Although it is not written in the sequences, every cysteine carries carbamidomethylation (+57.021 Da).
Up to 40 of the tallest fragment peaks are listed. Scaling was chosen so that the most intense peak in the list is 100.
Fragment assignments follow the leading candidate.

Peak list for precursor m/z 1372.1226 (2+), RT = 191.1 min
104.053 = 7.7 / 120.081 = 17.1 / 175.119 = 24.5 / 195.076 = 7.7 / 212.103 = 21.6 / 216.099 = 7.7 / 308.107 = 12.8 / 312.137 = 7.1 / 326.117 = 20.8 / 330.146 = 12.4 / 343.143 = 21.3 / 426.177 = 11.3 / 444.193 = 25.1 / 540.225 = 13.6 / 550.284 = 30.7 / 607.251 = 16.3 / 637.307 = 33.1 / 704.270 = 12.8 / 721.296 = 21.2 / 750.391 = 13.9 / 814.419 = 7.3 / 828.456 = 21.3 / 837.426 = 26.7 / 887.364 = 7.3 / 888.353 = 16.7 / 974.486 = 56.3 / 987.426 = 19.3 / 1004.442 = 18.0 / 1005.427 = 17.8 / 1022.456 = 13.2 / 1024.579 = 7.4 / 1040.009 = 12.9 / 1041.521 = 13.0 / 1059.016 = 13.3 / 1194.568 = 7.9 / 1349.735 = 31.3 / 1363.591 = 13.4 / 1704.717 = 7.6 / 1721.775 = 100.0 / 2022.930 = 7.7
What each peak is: {"175.119": "y(1) +R", "550.284": "y(4) +PFM", "637.307": "y(5) +S", "750.391": "y(6) +I", "837.426": "y(7) +S", "974.486": "y(8) +H", "1721.775": "y(14)", "2022.930": "y(17) +TTV", "212.103": "b(2) +NP", "343.143": "b(3) +M", "444.193": "b(4) +T", "721.296": "b(6) +NY", "1022.456": "b(9) +TTV", "195.076": "b(2)-NH3", "326.117": "b(3)-NH3", "426.177": "b(4)-H2O", "540.225": "b(5)-H2O", "704.270": "b(6)-NH3", "1004.442": "b(9)-H2O", "1005.427": "b(9)-NH3", "1363.591": "parent-NH3^2", "216.099": "internal TN", "312.137": "internal PMT-H2O", "330.146": "internal PMT", "607.251": "internal PMTNY", "104.053": "immonium M", "120.081": "immonium F"}
Shortlist:
1) NPMTNYTTVPQEFMDHSISPFMR [99%]
Modifications: none
Elemental formula: C120H179N31O37S3
Theoretical neutral mass: 2742.2240 Da
Cleavages seen: 11 of 22
Source protein: Sulfotransferase 1A1 (SULT1A1, P50225)
Species: Homo sapiens
Neutral mass: 2742.231 Da
Order not shown by the fragments: N1-P2, N5-Y6, T7-V9, P10-D15, P20-M22

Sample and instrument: The specimen is from Homo sapiens. Experimental condition: method: Q Exactive, LC-MS/MS. The proteins underwent trypsin digestion. The fragmentation method was HCD.